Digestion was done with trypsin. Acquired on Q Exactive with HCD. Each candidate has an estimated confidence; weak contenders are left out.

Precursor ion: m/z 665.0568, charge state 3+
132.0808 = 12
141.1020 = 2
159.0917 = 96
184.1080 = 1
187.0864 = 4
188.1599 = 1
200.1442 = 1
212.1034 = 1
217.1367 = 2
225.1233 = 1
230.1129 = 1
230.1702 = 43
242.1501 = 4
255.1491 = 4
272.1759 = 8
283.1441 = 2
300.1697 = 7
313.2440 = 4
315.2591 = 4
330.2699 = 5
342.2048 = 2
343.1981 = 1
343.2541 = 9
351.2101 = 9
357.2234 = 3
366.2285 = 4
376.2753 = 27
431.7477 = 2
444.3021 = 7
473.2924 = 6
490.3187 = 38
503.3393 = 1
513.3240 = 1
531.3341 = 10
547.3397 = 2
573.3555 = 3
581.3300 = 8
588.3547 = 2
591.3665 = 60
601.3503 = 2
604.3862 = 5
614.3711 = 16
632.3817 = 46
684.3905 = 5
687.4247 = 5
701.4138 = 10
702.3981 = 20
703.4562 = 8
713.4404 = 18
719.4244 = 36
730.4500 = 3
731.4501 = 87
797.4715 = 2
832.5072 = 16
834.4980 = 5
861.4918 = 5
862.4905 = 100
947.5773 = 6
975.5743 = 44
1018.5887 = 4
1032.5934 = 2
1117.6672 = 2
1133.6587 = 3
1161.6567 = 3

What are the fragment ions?
376.2753  y1
490.3187  y2
591.3665  y3
719.4244  y4
832.5072  y5
1018.5887  y6
343.2541  b1
444.3021  b2
531.3341  b3
632.3817  b4
731.4501  b5
862.4905  b6
975.5743  b7
1161.6567  b8
473.2924  y2-NH3
573.3555  y3-H2O
701.4138  y4-H2O
702.3981  y4-NH3
351.2101  y4-H2O^2
513.3240  b3-H2O
614.3711  b4-H2O
713.4404  b5-H2O
315.2591  a1
503.3393  a3
604.3862  a4
703.4562  a5
834.4980  a6
947.5773  a7
1133.6587  a8
212.1034  internal QT-H2O
230.1129  internal QT
242.1501  internal LQ
272.1759  internal LW-CO
300.1697  internal LW
343.1981  internal LQT
159.0917  imm. W
230.1702  tag ion

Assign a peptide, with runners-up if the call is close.
(+229.16)-LTSTVMLWLQTNK(+229.16)
Reliability: high, 99%
Close rivals: n/a

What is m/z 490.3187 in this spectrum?
The peak at m/z 490.3187 belongs to y2, i.e. the last 2 residues (NK), charge 1+.

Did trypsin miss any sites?
No missed cleavages.

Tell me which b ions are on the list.
b1, b2, b3, b4, b5, b6, b7 and b8.

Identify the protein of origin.
F-actin-capping protein subunit beta (CAPZB, P47756), residues 169 to 181.